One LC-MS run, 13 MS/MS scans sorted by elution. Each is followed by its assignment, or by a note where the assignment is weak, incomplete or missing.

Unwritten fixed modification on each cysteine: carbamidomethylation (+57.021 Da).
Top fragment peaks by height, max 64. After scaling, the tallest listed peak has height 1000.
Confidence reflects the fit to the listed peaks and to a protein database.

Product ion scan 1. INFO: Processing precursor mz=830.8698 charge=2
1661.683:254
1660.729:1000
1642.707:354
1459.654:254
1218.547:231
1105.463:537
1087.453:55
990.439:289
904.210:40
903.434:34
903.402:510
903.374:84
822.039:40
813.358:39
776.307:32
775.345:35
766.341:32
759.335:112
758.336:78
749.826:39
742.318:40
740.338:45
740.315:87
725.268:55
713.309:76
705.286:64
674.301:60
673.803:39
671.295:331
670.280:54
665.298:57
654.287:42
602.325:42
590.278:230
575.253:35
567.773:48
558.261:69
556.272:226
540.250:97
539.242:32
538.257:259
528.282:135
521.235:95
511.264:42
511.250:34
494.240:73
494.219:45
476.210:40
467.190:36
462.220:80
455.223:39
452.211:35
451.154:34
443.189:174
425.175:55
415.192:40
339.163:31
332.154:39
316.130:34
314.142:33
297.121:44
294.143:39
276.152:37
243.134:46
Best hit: EANQIDSPSEQGEEK [0.99]
Modified residues: none; Matched intensity: 62%; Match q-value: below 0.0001; Order taken from the database: A2-N3, P8-E10, G12-E13, E14-K15
Interpreted peaks:
1661.683:254 [unassigned]
1660.729:1000 [precursor]
1642.707:354 [unassigned]
1459.654:254 [unassigned]
1218.547:231 [y(11)]
1105.463:537 [y(10)]
1087.453:55 [y(10)-H2O]
990.439:289 [y(9)]
904.210:40 [unassigned]
903.434:34 [unassigned]
903.402:510 [y(8)]
903.374:84 [unassigned]
822.039:40 [unassigned]
813.358:39 [unassigned]
776.307:32 [unassigned]
775.345:35 [unassigned]
766.341:32 [y(14)²⁺]
759.335:112 [unassigned]
758.336:78 [b(7)]
749.826:39 [unassigned]
742.318:40 [unassigned]
740.338:45 [unassigned]
740.315:87 [b(7)-H2O]
725.268:55 [unassigned]
713.309:76 [unassigned]
705.286:64 [unassigned]
674.301:60 [y(12)²⁺+i]
673.803:39 [y(12)²⁺]
671.295:331 [b(6)]
670.280:54 [unassigned]
665.298:57 [y(12)-NH3²⁺]
654.287:42 [unassigned]
602.325:42 [unassigned]
590.278:230 [y(5)]
575.253:35 [unassigned]
567.773:48 [unassigned]
558.261:69 [unassigned]
556.272:226 [b(5)]
540.250:97 [unassigned]
539.242:32 [b(5)-NH3]
538.257:259 [b(5)-H2O]
528.282:135 [unassigned]
521.235:95 [unassigned]
511.264:42 [unassigned]
511.250:34 [unassigned]
494.240:73 [unassigned]
494.219:45 [unassigned]
476.210:40 [unassigned]
467.190:36 [unassigned]
462.220:80 [y(4)]
455.223:39 [unassigned]
452.211:35 [y(8)²⁺]
451.154:34 [unassigned]
443.189:174 [b(4)]
425.175:55 [b(4)-H2O]
415.192:40 [a(4)]
339.163:31 [unassigned]
332.154:39 [unassigned]
316.130:34 [unassigned]
314.142:33 [unassigned]
297.121:44 [b(3)-H2O]
294.143:39 [unassigned]
276.152:37 [y(2)]
243.134:46 [unassigned]

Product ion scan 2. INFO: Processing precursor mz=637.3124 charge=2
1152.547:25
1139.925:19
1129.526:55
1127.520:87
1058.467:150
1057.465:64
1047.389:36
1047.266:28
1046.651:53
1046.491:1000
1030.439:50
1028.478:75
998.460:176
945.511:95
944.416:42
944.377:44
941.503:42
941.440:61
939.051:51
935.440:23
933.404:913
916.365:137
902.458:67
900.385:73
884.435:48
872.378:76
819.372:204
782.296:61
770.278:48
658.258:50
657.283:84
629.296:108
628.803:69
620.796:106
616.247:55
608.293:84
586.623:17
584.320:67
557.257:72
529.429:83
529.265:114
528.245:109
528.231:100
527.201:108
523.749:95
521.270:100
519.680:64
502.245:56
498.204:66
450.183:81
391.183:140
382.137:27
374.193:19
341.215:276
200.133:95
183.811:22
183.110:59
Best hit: NIINQYHDEK [0.99]
Modified residues: none; Matched intensity: 54%; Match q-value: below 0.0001; Order taken from the database: N1-I2, Q5-Y6
Interpreted peaks:
1152.547:25 [unassigned]
1139.925:19 [unassigned]
1129.526:55 [unassigned]
1127.520:87 [b(9)]
1058.467:150 [unassigned]
1057.465:64 [unassigned]
1047.389:36 [unassigned]
1047.266:28 [unassigned]
1046.651:53 [unassigned]
1046.491:1000 [y(8)]
1030.439:50 [unassigned]
1028.478:75 [y(8)-H2O]
998.460:176 [b(8)]
945.511:95 [unassigned]
944.416:42 [unassigned]
944.377:44 [unassigned]
941.503:42 [unassigned]
941.440:61 [unassigned]
939.051:51 [unassigned]
935.440:23 [unassigned]
933.404:913 [y(7)]
916.365:137 [y(7)-NH3]
902.458:67 [unassigned]
900.385:73 [unassigned]
884.435:48 [unassigned]
872.378:76 [unassigned]
819.372:204 [y(6)]
782.296:61 [unassigned]
770.278:48 [unassigned]
658.258:50 [unassigned]
657.283:84 [unassigned]
629.296:108 [unassigned]
628.803:69 [precursor-NH3²⁺]
620.796:106 [unassigned]
616.247:55 [unassigned]
608.293:84 [unassigned]
586.623:17 [unassigned]
584.320:67 [unassigned]
557.257:72 [unassigned]
529.429:83 [unassigned]
529.265:114 [unassigned]
528.245:109 [y(4)]
528.231:100 [unassigned]
527.201:108 [unassigned]
523.749:95 [y(8)²⁺]
521.270:100 [unassigned]
519.680:64 [unassigned]
502.245:56 [unassigned]
498.204:66 [unassigned]
450.183:81 [unassigned]
391.183:140 [y(3)]
382.137:27 [int. HDE]
374.193:19 [unassigned]
341.215:276 [b(3)]
200.133:95 [unassigned]
183.811:22 [unassigned]
183.110:59 [unassigned]

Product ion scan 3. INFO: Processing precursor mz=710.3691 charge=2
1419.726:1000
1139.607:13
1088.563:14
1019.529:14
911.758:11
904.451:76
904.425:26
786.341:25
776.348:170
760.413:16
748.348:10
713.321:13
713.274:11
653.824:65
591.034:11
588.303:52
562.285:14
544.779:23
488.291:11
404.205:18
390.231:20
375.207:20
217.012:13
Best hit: LMSAIKDAETGQR [0.90]
Modified residues: none; Matched intensity: 85%; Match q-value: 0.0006; Order taken from the database: A4-I5, D7-R13
Interpreted peaks:
1419.726:1000 [precursor]
1139.607:13 [unassigned]
1088.563:14 [y(10)]
1019.529:14 [unassigned]
911.758:11 [unassigned]
904.451:76 [y(8)]
904.425:26 [unassigned]
786.341:25 [unassigned]
776.348:170 [y(7)]
760.413:16 [unassigned]
748.348:10 [unassigned]
713.321:13 [unassigned]
713.274:11 [unassigned]
653.824:65 [y(12)²⁺]
591.034:11 [unassigned]
588.303:52 [y(11)²⁺]
562.285:14 [unassigned]
544.779:23 [y(10)²⁺]
488.291:11 [unassigned]
404.205:18 [unassigned]
390.231:20 [unassigned]
375.207:20 [unassigned]
217.012:13 [unassigned]

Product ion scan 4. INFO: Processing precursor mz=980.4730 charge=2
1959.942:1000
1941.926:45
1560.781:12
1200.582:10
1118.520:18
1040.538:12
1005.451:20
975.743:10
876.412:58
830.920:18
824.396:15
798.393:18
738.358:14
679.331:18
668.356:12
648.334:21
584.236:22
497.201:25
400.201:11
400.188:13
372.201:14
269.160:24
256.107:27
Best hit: NWVGGSLQIEDNQEKDK [0.90]
Modified residues: none; Matched intensity: 81%; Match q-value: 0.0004; Order taken from the database: N1-V3, G4-Q8, D11-K17
Interpreted peaks:
1959.942:1000 [precursor]
1941.926:45 [unassigned]
1560.781:12 [unassigned]
1200.582:10 [unassigned]
1118.520:18 [y(9)]
1040.538:12 [unassigned]
1005.451:20 [y(8)]
975.743:10 [unassigned]
876.412:58 [y(7)]
830.920:18 [unassigned]
824.396:15 [b(8)-H2O]
798.393:18 [unassigned]
738.358:14 [unassigned]
679.331:18 [unassigned]
668.356:12 [unassigned]
648.334:21 [unassigned]
584.236:22 [b(6)-NH3]
497.201:25 [unassigned]
400.201:11 [b(3)]
400.188:13 [unassigned]
372.201:14 [a(3)]
269.160:24 [unassigned]
256.107:27 [unassigned]

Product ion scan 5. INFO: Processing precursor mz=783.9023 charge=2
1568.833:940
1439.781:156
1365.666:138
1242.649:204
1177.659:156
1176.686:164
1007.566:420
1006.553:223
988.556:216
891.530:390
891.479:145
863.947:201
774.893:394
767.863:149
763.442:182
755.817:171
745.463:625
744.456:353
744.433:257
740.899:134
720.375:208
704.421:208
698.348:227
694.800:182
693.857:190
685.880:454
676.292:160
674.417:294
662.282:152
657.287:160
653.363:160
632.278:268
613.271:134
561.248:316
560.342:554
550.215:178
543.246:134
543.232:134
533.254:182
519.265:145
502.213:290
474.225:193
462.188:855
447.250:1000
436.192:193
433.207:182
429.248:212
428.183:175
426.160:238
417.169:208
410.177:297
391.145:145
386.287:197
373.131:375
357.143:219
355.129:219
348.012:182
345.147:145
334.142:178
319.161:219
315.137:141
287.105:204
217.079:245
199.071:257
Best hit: SSSEAVDFALLKDGK [0.99]
Modified residues: none; Matched intensity: 37%; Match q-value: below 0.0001; Order taken from the database: A9-L10, D13-K15
Interpreted peaks:
1568.833:940 [unassigned]
1439.781:156 [unassigned]
1365.666:138 [unassigned]
1242.649:204 [unassigned]
1177.659:156 [unassigned]
1176.686:164 [unassigned]
1007.566:420 [unassigned]
1006.553:223 [y(9)]
988.556:216 [y(9)-H2O]
891.530:390 [y(8)]
891.479:145 [unassigned]
863.947:201 [unassigned]
774.893:394 [precursor-H2O²⁺]
767.863:149 [unassigned]
763.442:182 [unassigned]
755.817:171 [unassigned]
745.463:625 [unassigned]
744.456:353 [y(7)]
744.433:257 [unassigned]
740.899:134 [unassigned]
720.375:208 [unassigned]
704.421:208 [unassigned]
698.348:227 [unassigned]
694.800:182 [unassigned]
693.857:190 [unassigned]
685.880:454 [unassigned]
676.292:160 [unassigned]
674.417:294 [unassigned]
662.282:152 [unassigned]
657.287:160 [unassigned]
653.363:160 [y(12)²⁺]
632.278:268 [unassigned]
613.271:134 [unassigned]
561.248:316 [b(6)]
560.342:554 [y(5)]
550.215:178 [unassigned]
543.246:134 [b(6)-H2O]
543.232:134 [unassigned]
533.254:182 [a(6)]
519.265:145 [unassigned]
502.213:290 [unassigned]
474.225:193 [unassigned]
462.188:855 [b(5)]
447.250:1000 [y(4)]
436.192:193 [unassigned]
433.207:182 [int. AVDF]
429.248:212 [y(4)-H2O]
428.183:175 [unassigned]
426.160:238 [unassigned]
417.169:208 [unassigned]
410.177:297 [unassigned]
391.145:145 [b(4)]
386.287:197 [unassigned]
373.131:375 [b(4)-H2O]
357.143:219 [unassigned]
355.129:219 [unassigned]
348.012:182 [unassigned]
345.147:145 [unassigned]
334.142:178 [int. DFA]
319.161:219 [y(3)]
315.137:141 [unassigned]
287.105:204 [unassigned]
217.079:245 [unassigned]
199.071:257 [unassigned]

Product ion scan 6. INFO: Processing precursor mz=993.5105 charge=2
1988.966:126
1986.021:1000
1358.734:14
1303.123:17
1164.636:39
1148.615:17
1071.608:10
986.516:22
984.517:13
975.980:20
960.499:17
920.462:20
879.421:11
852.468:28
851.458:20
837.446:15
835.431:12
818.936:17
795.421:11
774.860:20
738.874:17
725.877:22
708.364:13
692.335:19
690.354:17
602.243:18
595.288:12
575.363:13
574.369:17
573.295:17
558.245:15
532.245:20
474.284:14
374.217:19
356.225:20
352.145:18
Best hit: SYTLELDGQKNYTVNLK [0.90]
Modified residues: none; Matched intensity: 65%; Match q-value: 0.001; Order taken from the database: S1-T3, L4-D7, Q9-K10, N11-L16
Interpreted peaks:
1988.966:126 [unassigned]
1986.021:1000 [precursor]
1358.734:14 [unassigned]
1303.123:17 [unassigned]
1164.636:39 [y(10)]
1148.615:17 [unassigned]
1071.608:10 [unassigned]
986.516:22 [unassigned]
984.517:13 [precursor-H2O²⁺]
975.980:20 [unassigned]
960.499:17 [unassigned]
920.462:20 [b(16)²⁺]
879.421:11 [b(8)]
852.468:28 [unassigned]
851.458:20 [y(7)]
837.446:15 [unassigned]
835.431:12 [unassigned]
818.936:17 [unassigned]
795.421:11 [unassigned]
774.860:20 [unassigned]
738.874:17 [unassigned]
725.877:22 [unassigned]
708.364:13 [unassigned]
692.335:19 [unassigned]
690.354:17 [unassigned]
602.243:18 [unassigned]
595.288:12 [unassigned]
575.363:13 [unassigned]
574.369:17 [unassigned]
573.295:17 [unassigned]
558.245:15 [unassigned]
532.245:20 [unassigned]
474.284:14 [unassigned]
374.217:19 [unassigned]
356.225:20 [unassigned]
352.145:18 [b(3)]

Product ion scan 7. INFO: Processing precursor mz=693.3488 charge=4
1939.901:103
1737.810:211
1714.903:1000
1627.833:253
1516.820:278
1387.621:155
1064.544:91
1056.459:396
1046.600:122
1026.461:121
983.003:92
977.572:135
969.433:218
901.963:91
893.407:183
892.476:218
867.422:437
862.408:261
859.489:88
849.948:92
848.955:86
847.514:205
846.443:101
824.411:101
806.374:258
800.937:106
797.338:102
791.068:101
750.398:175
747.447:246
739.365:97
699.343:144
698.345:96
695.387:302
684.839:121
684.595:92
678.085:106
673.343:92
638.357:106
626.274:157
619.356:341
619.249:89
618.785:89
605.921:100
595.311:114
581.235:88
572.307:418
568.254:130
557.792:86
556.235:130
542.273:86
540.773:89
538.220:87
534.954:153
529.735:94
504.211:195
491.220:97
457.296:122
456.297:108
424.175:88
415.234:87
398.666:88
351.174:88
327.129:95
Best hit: GLNDDKYYSPTQNDLAEVKYPLAR [0.90]
Modified residues: none; Matched intensity: 50%; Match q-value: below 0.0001; Order taken from the database: G1-L2, N3-D4, D5-K6, P10-T11, Q12-L15, A16-V18, P21-R24
Interpreted peaks:
1939.901:103 [unassigned]
1737.810:211 [unassigned]
1714.903:1000 [y(15)]
1627.833:253 [unassigned]
1516.820:278 [y(13)]
1387.621:155 [unassigned]
1064.544:91 [y(18)²⁺]
1056.459:396 [b(9)]
1046.600:122 [y(9)]
1026.461:121 [unassigned]
983.003:92 [y(17)²⁺]
977.572:135 [unassigned]
969.433:218 [b(8)]
901.963:91 [unassigned]
893.407:183 [unassigned]
892.476:218 [y(16)-H2O²⁺]
867.422:437 [y(22)³⁺]
862.408:261 [unassigned]
859.489:88 [unassigned]
849.948:92 [unassigned]
848.955:86 [y(15)-H2O²⁺]
847.514:205 [unassigned]
846.443:101 [unassigned]
824.411:101 [unassigned]
806.374:258 [b(7)]
800.937:106 [unassigned]
797.338:102 [b(14)-H2O²⁺]
791.068:101 [y(20)³⁺]
750.398:175 [y(13)-NH3²⁺]
747.447:246 [y(6)]
739.365:97 [unassigned]
699.343:144 [unassigned]
698.345:96 [unassigned]
695.387:302 [unassigned]
684.839:121 [unassigned]
684.595:92 [unassigned]
678.085:106 [unassigned]
673.343:92 [unassigned]
638.357:106 [unassigned]
626.274:157 [b(6)-NH3]
619.356:341 [y(5)]
619.249:89 [unassigned]
618.785:89 [b(11)-H2O²⁺]
605.921:100 [unassigned]
595.311:114 [unassigned]
581.235:88 [unassigned]
572.307:418 [y(15)³⁺]
568.254:130 [b(10)-H2O²⁺]
557.792:86 [unassigned]
556.235:130 [int. PTQND]
542.273:86 [unassigned]
540.773:89 [unassigned]
538.220:87 [unassigned]
534.954:153 [unassigned]
529.735:94 [unassigned]
504.211:195 [unassigned]
491.220:97 [unassigned]
457.296:122 [unassigned]
456.297:108 [y(4)]
424.175:88 [unassigned]
415.234:87 [unassigned]
398.666:88 [unassigned]
351.174:88 [unassigned]
327.129:95 [unassigned]

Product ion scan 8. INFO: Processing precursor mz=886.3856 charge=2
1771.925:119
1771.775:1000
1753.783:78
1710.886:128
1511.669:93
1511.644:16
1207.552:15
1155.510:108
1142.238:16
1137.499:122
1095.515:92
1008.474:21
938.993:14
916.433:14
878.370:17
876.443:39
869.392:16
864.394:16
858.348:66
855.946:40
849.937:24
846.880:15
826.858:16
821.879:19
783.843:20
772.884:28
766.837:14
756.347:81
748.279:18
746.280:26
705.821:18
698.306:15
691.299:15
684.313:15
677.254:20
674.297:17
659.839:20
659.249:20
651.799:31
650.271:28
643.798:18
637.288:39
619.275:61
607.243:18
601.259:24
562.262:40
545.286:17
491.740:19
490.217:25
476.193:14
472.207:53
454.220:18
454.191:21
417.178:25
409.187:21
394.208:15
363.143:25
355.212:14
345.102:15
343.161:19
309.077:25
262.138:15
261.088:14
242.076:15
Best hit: METWESGIFEYHDK [0.90]
Modified residues: none; Matched intensity: 15%; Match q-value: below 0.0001; Order taken from the database: M1-E2, W4-E5, G7-F9, Y11-H12, D13-K14
Interpreted peaks:
1771.925:119 [unassigned]
1771.775:1000 [unassigned]
1753.783:78 [unassigned]
1710.886:128 [unassigned]
1511.669:93 [y(12)]
1511.644:16 [unassigned]
1207.552:15 [unassigned]
1155.510:108 [unassigned]
1142.238:16 [unassigned]
1137.499:122 [unassigned]
1095.515:92 [y(9)]
1008.474:21 [y(8)]
938.993:14 [unassigned]
916.433:14 [unassigned]
878.370:17 [unassigned]
876.443:39 [unassigned]
869.392:16 [unassigned]
864.394:16 [unassigned]
858.348:66 [unassigned]
855.946:40 [unassigned]
849.937:24 [unassigned]
846.880:15 [unassigned]
826.858:16 [unassigned]
821.879:19 [unassigned]
783.843:20 [unassigned]
772.884:28 [unassigned]
766.837:14 [unassigned]
756.347:81 [y(12)²⁺]
748.279:18 [unassigned]
746.280:26 [b(6)-H2O]
705.821:18 [y(11)²⁺]
698.306:15 [unassigned]
691.299:15 [y(5)]
684.313:15 [unassigned]
677.254:20 [b(5)]
674.297:17 [unassigned]
659.839:20 [unassigned]
659.249:20 [b(5)-H2O]
651.799:31 [unassigned]
650.271:28 [unassigned]
643.798:18 [unassigned]
637.288:39 [unassigned]
619.275:61 [unassigned]
607.243:18 [unassigned]
601.259:24 [unassigned]
562.262:40 [y(4)]
545.286:17 [unassigned]
491.740:19 [unassigned]
490.217:25 [unassigned]
476.193:14 [unassigned]
472.207:53 [unassigned]
454.220:18 [unassigned]
454.191:21 [unassigned]
417.178:25 [unassigned]
409.187:21 [unassigned]
394.208:15 [unassigned]
363.143:25 [unassigned]
355.212:14 [unassigned]
345.102:15 [unassigned]
343.161:19 [unassigned]
309.077:25 [unassigned]
262.138:15 [y(2)]
261.088:14 [b(2)]
242.076:15 [unassigned]

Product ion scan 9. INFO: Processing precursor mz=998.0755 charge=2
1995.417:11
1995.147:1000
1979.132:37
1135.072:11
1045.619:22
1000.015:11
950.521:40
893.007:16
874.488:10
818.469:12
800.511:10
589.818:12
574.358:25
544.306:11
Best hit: IPVSTTHTITGSIIGVGLTK [0.90]
Modified residues: none; Matched intensity: 10%; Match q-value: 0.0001; Order taken from the database: I1-P2, V3-I9, T10-S12, G15-L18, T19-K20
Interpreted peaks:
1995.417:11 [unassigned]
1995.147:1000 [unassigned]
1979.132:37 [unassigned]
1135.072:11 [unassigned]
1045.619:22 [y(11)]
1000.015:11 [unassigned]
950.521:40 [b(9)]
893.007:16 [y(18)²⁺]
874.488:10 [b(18)²⁺]
818.469:12 [unassigned]
800.511:10 [y(8)]
589.818:12 [unassigned]
574.358:25 [y(6)]
544.306:11 [unassigned]

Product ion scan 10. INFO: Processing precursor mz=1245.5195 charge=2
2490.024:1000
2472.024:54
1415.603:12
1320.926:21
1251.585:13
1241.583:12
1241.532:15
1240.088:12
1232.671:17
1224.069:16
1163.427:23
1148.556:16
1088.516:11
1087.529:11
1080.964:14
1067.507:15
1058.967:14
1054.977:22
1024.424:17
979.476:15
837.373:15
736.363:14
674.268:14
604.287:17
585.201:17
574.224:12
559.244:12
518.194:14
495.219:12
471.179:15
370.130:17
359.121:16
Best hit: SDEINDEGTNSMMSDFIAEQEK [0.60]
Interpreted peaks:
2490.024:1000 [precursor]
2472.024:54 [unassigned]
1415.603:12 [y(12)]
1320.926:21 [unassigned]
1251.585:13 [unassigned]
1241.583:12 [unassigned]
1241.532:15 [unassigned]
1240.088:12 [unassigned]
1232.671:17 [unassigned]
1224.069:16 [unassigned]
1163.427:23 [unassigned]
1148.556:16 [unassigned]
1088.516:11 [unassigned]
1087.529:11 [unassigned]
1080.964:14 [unassigned]
1067.507:15 [unassigned]
1058.967:14 [unassigned]
1054.977:22 [unassigned]
1024.424:17 [unassigned]
979.476:15 [y(8)]
837.373:15 [unassigned]
736.363:14 [unassigned]
674.268:14 [b(6)]
604.287:17 [y(5)]
585.201:17 [unassigned]
574.224:12 [unassigned]
559.244:12 [b(5)]
518.194:14 [unassigned]
495.219:12 [unassigned]
471.179:15 [unassigned]
370.130:17 [unassigned]
359.121:16 [unassigned]

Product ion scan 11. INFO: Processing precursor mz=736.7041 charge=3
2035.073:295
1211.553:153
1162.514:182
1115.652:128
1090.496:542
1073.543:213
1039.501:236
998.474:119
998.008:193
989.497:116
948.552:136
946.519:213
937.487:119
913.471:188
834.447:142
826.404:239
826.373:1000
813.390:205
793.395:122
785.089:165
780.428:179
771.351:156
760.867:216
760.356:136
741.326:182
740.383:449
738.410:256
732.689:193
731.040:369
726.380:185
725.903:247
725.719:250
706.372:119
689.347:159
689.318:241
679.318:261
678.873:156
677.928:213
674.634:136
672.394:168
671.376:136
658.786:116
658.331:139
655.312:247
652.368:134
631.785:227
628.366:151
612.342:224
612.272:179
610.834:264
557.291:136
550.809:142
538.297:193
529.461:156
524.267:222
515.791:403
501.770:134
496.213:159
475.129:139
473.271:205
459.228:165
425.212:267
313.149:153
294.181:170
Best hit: VDDKVLYLTATYGNMVDYK [0.90]
Modified residues: none; Matched intensity: 27%; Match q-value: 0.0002; Order taken from the database: V1-V5, L6-L8, T9-A10, T11-Y12, G13-N14, V16-K19
Interpreted peaks:
2035.073:295 [unassigned]
1211.553:153 [unassigned]
1162.514:182 [unassigned]
1115.652:128 [unassigned]
1090.496:542 [y(9)]
1073.543:213 [unassigned]
1039.501:236 [unassigned]
998.474:119 [unassigned]
998.008:193 [unassigned]
989.497:116 [unassigned]
948.552:136 [unassigned]
946.519:213 [b(8)]
937.487:119 [unassigned]
913.471:188 [unassigned]
834.447:142 [unassigned]
826.404:239 [y(14)²⁺]
826.373:1000 [y(7)]
813.390:205 [unassigned]
793.395:122 [unassigned]
785.089:165 [unassigned]
780.428:179 [unassigned]
771.351:156 [unassigned]
760.867:216 [y(13)-H2O²⁺]
760.356:136 [unassigned]
741.326:182 [unassigned]
740.383:449 [unassigned]
738.410:256 [unassigned]
732.689:193 [unassigned]
731.040:369 [unassigned]
726.380:185 [unassigned]
725.903:247 [unassigned]
725.719:250 [unassigned]
706.372:119 [unassigned]
689.347:159 [unassigned]
689.318:241 [unassigned]
679.318:261 [y(12)-H2O²⁺]
678.873:156 [unassigned]
677.928:213 [unassigned]
674.634:136 [unassigned]
672.394:168 [unassigned]
671.376:136 [unassigned]
658.786:116 [unassigned]
658.331:139 [unassigned]
655.312:247 [y(5)]
652.368:134 [b(6)-H2O]
631.785:227 [y(11)²⁺]
628.366:151 [unassigned]
612.342:224 [unassigned]
612.272:179 [unassigned]
610.834:264 [unassigned]
557.291:136 [b(5)]
550.809:142 [b(10)-H2O²⁺]
538.297:193 [unassigned]
529.461:156 [unassigned]
524.267:222 [y(4)]
515.791:403 [unassigned]
501.770:134 [unassigned]
496.213:159 [unassigned]
475.129:139 [unassigned]
473.271:205 [unassigned]
459.228:165 [unassigned]
425.212:267 [unassigned]
313.149:153 [unassigned]
294.181:170 [unassigned]

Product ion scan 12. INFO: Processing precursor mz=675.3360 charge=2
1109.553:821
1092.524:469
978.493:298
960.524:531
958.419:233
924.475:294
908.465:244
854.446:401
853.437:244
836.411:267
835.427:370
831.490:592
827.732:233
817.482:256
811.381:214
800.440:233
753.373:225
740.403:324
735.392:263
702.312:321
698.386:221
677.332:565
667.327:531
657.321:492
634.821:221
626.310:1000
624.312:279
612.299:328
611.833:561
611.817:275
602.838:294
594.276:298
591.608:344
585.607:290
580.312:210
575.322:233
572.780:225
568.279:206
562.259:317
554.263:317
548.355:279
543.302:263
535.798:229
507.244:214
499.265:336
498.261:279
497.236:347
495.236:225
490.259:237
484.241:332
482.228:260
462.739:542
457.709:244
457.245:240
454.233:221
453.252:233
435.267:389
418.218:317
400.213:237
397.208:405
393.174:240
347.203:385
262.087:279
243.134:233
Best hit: M(+15.99)NQEPWLFLR [0.90]
Modified residues: oxidation on M1; Matched intensity: 11%; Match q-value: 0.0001; Order taken from the database: M1-N2, P5-W6, F8-R10
Interpreted peaks:
1109.553:821 [unassigned]
1092.524:469 [unassigned]
978.493:298 [unassigned]
960.524:531 [y(7)]
958.419:233 [unassigned]
924.475:294 [unassigned]
908.465:244 [unassigned]
854.446:401 [unassigned]
853.437:244 [unassigned]
836.411:267 [unassigned]
835.427:370 [unassigned]
831.490:592 [y(6)]
827.732:233 [unassigned]
817.482:256 [unassigned]
811.381:214 [unassigned]
800.440:233 [unassigned]
753.373:225 [unassigned]
740.403:324 [unassigned]
735.392:263 [unassigned]
702.312:321 [unassigned]
698.386:221 [unassigned]
677.332:565 [unassigned]
667.327:531 [unassigned]
657.321:492 [unassigned]
634.821:221 [unassigned]
626.310:1000 [unassigned]
624.312:279 [unassigned]
612.299:328 [unassigned]
611.833:561 [unassigned]
611.817:275 [unassigned]
602.838:294 [unassigned]
594.276:298 [unassigned]
591.608:344 [unassigned]
585.607:290 [unassigned]
580.312:210 [unassigned]
575.322:233 [unassigned]
572.780:225 [unassigned]
568.279:206 [unassigned]
562.259:317 [unassigned]
554.263:317 [unassigned]
548.355:279 [y(4)]
543.302:263 [unassigned]
535.798:229 [y(8)-H2O²⁺]
507.244:214 [unassigned]
499.265:336 [unassigned]
498.261:279 [unassigned]
497.236:347 [unassigned]
495.236:225 [unassigned]
490.259:237 [unassigned]
484.241:332 [unassigned]
482.228:260 [unassigned]
462.739:542 [unassigned]
457.709:244 [unassigned]
457.245:240 [unassigned]
454.233:221 [unassigned]
453.252:233 [unassigned]
435.267:389 [y(3)]
418.218:317 [unassigned]
400.213:237 [unassigned]
397.208:405 [unassigned]
393.174:240 [unassigned]
347.203:385 [unassigned]
262.087:279 [b(2)]
243.134:233 [unassigned]

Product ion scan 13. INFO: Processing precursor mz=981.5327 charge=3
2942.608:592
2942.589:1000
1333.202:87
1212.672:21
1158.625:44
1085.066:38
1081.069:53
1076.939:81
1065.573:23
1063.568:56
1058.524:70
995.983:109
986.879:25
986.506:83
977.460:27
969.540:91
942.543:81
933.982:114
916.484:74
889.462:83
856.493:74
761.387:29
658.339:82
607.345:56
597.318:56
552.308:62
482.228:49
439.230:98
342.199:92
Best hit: DIITAIDAIVDKYGEIKDNASPALAGIR [0.60]
Interpreted peaks:
2942.608:592 [unassigned]
2942.589:1000 [unassigned]
1333.202:87 [unassigned]
1212.672:21 [unassigned]
1158.625:44 [unassigned]
1085.066:38 [unassigned]
1081.069:53 [unassigned]
1076.939:81 [unassigned]
1065.573:23 [y(20)²⁺]
1063.568:56 [unassigned]
1058.524:70 [unassigned]
995.983:109 [unassigned]
986.879:25 [unassigned]
986.506:83 [unassigned]
977.460:27 [unassigned]
969.540:91 [y(10)]
942.543:81 [unassigned]
933.982:114 [unassigned]
916.484:74 [unassigned]
889.462:83 [unassigned]
856.493:74 [unassigned]
761.387:29 [unassigned]
658.339:82 [unassigned]
607.345:56 [unassigned]
597.318:56 [unassigned]
552.308:62 [unassigned]
482.228:49 [unassigned]
439.230:98 [unassigned]
342.199:92 [b(3)]

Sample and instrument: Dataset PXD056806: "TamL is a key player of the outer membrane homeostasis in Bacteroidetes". The sample originates from Flavobacterium johnsoniae. Experimental condition: medium: CYE medium. Protein cleavage by trypsin. Acquired on timsTOF Pro.